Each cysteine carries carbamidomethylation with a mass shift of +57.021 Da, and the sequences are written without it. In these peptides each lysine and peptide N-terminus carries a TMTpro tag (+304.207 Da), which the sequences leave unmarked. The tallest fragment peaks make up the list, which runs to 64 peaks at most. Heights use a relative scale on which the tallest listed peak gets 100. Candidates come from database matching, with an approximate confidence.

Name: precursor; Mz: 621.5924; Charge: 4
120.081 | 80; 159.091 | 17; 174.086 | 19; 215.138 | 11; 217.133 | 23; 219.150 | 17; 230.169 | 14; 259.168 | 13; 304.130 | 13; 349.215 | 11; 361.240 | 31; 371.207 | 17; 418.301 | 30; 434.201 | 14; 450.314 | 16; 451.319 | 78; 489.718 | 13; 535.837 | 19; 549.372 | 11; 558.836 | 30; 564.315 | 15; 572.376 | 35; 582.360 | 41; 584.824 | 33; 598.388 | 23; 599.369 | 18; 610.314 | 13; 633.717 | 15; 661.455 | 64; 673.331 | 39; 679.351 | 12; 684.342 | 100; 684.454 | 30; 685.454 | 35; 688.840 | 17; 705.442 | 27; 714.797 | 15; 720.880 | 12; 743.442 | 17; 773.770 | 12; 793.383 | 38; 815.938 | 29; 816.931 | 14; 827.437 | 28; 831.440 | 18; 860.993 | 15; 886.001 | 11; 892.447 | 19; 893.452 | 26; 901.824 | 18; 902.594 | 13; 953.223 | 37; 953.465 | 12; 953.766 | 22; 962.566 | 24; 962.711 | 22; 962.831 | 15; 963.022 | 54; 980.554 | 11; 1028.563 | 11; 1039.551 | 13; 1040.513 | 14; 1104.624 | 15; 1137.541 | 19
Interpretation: LPGLLGNFPGPFEEEMK
Confidence in the match: strong, 90%
Mods: only the fixed ones | Elemental formula: C103[13C]14H181N21[15N]4O31S | Calculated mass: 2482.3427 Da | Mass error: -0.9 ppm | Matched intensity: 26% | Cleavages seen: 6 of 16 | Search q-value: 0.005 | Observed mass: 2482.340 Da | Order taken from the database: P2-G3, L5-F8, P9-E15
Labelled peaks: 120.081 Imm-F, 418.301 b1+, 451.319 y1+, 572.376 b3+, 582.360 y2+, 684.342 y9++, 685.454 b4+

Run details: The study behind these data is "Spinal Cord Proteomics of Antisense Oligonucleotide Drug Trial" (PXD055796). Biological source: Homo sapiens. The sample: run type: fraction series; material: spinal cord tissue; extract: high-pH reversed-phase peptide fraction; fraction: 23. The protein sample was treated with trypsin for digestion. Instrument: Orbitrap Astral; fragmentation: HCD.